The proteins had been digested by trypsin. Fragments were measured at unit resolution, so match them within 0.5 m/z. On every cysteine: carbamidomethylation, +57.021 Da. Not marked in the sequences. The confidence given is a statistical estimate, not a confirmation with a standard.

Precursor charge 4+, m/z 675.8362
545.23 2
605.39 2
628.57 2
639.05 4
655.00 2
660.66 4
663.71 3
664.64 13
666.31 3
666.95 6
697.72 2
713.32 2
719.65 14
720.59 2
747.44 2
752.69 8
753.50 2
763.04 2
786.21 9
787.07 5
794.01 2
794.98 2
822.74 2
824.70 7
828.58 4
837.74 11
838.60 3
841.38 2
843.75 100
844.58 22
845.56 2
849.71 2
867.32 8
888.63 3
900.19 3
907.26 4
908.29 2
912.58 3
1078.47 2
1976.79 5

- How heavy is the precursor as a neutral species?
  2699.316 Da = 4 × (m/z − 1.00728).

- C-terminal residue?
  K, that is, lysine.

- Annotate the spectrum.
  843.75 = y21+++; 719.65 = y17+++; 837.74 = y21-H2O+++; 786.21 = y19+++ or y12-NH3++; 752.69 = y18+++; 867.32 = y22+++; 824.70 = y20+++; 828.58 = b21+++; 747.44 = y6-NH3; 545.23 = b6

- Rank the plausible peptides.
  1. TAGDTVELVVQYRPDEYNRFEAK - 99%

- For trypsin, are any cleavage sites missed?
  Cleavage was missed after R19, for a total of 1.

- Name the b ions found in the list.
  b6 and b21.

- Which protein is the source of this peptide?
  Disks large-like protein 1 (A0A8W8IR75), residues 501 to 523 (other genes whose proteins hold it: 3).